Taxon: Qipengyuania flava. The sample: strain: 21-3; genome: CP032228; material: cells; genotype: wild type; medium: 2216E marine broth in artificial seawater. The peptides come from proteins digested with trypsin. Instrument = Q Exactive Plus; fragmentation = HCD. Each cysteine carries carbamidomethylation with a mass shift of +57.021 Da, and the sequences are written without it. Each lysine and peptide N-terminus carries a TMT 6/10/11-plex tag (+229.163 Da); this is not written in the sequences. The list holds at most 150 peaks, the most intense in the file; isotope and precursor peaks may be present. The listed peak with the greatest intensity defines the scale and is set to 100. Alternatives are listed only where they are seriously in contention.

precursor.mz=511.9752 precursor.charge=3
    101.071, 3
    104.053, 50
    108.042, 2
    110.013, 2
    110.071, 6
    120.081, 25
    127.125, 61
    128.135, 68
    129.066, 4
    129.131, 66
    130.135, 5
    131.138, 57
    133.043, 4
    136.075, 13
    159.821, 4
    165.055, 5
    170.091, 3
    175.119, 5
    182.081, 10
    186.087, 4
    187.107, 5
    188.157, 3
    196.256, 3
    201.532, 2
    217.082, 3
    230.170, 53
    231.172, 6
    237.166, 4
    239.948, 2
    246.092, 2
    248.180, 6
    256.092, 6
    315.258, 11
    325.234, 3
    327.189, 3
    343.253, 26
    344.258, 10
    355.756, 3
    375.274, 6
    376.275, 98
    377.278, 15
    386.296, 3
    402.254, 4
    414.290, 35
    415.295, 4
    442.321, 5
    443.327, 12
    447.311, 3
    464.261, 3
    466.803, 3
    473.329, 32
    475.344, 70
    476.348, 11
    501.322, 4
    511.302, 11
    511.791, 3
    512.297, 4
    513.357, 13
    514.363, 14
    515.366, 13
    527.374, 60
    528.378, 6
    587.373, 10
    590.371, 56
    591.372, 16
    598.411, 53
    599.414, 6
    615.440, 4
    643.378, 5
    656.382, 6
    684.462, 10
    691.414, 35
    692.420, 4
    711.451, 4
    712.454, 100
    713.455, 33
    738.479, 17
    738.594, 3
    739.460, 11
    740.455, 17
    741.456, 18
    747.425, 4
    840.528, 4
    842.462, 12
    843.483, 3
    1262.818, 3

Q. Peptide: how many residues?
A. Peptide length = 10 residues.

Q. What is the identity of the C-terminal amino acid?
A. Lysine, symbol K.

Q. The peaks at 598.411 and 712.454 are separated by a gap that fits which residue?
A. A residue mass of 114.043, that of asparagine (N), matches the observed gap of 114.043.

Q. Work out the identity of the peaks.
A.
mz,ion
376.275,y1 +K
475.344,y2 +V
590.371,y3 +D
691.414,y4 +T
343.253,b1 +I
414.290,b2 +A
527.374,b3 +L
598.411,b4 +A
712.454,b5 +N
315.258,a1
386.296,a2
684.462,a5
186.087,internal AN
217.082,internal TD
246.092,internal NM
104.053,M immonium
230.170,intact tag
127.125,tag reporter
128.135,tag reporter
129.131,tag reporter
130.135,tag reporter
131.138,tag reporter
231.172,intact tag isotope
344.258,b1 isotope
377.278,y1 isotope
415.295,b2 isotope
476.348,y2 isotope
528.378,b3 isotope
591.372,y3 isotope
599.414,b4 isotope
692.420,y4 isotope
713.455,b5 isotope

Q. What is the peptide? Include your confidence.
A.
- IALANMTDVK, probability 99%

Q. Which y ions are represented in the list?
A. y1, y2, y3 and y4.

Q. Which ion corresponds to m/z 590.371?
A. Ion y3 is the peak at m/z 590.371: the last 3 residues (DVK), charge 1+.